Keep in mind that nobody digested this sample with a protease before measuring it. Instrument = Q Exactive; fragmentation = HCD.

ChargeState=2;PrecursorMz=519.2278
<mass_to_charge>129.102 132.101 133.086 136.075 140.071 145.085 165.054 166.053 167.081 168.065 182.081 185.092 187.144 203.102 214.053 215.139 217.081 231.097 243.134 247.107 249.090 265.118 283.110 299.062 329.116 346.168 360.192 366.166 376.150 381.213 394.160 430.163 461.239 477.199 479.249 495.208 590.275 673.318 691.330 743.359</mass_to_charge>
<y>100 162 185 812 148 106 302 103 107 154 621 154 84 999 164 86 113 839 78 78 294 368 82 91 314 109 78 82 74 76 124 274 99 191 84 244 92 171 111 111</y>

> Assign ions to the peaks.
182.081  y1 +Y
329.116  y2 +M[Oxidation]
430.163  y3 +T
231.097  b2 +TE
394.160  b3 +Y
495.208  b4 +T
265.118  y2-CH4SO
479.249  y4-CH4SO
743.359  y6-CH4SO
376.150  b3-H2O
477.199  b4-H2O
691.330  b6-H2O
203.102  a2
366.166  a3
187.144  internal-TI-CO
215.139  internal-TI
249.090  internal-TM[Oxidation]
136.075  imm Y

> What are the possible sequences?
TEYTITM[Oxidation]Y
Probability correct: 99%

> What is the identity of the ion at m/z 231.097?
At m/z 231.097 the ion is b2, which denotes the first 2 residues (TE), charge 1+.

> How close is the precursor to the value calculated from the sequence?
The error is -1.2 ppm, given a calculated m/z of 519.2284.

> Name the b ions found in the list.
b2, b3 and b4.